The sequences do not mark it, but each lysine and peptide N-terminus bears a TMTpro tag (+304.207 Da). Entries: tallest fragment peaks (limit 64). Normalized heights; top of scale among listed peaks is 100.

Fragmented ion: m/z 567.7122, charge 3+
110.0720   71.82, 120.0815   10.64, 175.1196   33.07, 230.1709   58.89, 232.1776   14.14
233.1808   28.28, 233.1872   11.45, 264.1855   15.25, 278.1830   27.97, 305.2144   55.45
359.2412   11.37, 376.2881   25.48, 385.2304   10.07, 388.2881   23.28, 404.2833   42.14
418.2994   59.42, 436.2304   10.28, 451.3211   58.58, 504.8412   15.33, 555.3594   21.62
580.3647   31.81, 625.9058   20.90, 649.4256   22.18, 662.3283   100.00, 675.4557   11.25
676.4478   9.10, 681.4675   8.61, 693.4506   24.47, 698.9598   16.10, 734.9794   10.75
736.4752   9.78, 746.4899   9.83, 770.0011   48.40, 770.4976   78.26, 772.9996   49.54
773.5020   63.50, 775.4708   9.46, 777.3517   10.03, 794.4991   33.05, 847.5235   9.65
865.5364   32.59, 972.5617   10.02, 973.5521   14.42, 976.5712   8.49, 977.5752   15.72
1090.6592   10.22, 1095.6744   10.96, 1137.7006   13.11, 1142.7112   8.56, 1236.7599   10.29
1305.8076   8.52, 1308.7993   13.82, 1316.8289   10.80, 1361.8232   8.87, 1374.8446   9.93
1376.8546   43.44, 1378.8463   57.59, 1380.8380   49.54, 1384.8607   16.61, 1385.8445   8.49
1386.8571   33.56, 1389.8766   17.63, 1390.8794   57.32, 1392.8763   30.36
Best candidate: VKATLEK, probability 0.99
Mods: only the fixed ones; Chemical formula: C59[13C]21H140N12[15N]6O20; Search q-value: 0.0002; Protein: Myosin-9 (Myh9, Q8VDD5); Residues whose order the peaks leave open: none
Annotated peaks: y1 at 451.3211; y2 at 580.3647; y3 at 693.4506; y4 at 794.4991; y5 at 865.5364; y6++ at 649.4256; b1 at 404.2833; b4++ at 504.8412; b6++ at 625.9058; y5-H2O at 847.5235; a1 at 376.2881; intact tag at 305.2144

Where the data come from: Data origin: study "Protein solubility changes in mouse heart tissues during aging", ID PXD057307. The specimen is from Mus musculus. The study examines how protein solubility changes in mouse heart tissue with aging, profiling soluble and insoluble protein fractions. Samples from different ages were labeled with 18-plex TMT, pooled and fractionated, so each run holds all conditions. Tissue fractions run on short SDS gels, in-gel trypsin digestion, 18-plex TMT labeling, pooled, basic pH reverse phase fractionation, nano C18 90 min gradient, Q Exactive HF data-dependent acquisition with HCD. Recorded for this sample: material: heart tissue; fraction: 31. Protein cleavage by trypsin. Recorded with HCD fragmentation (instrument: Q Exactive HF).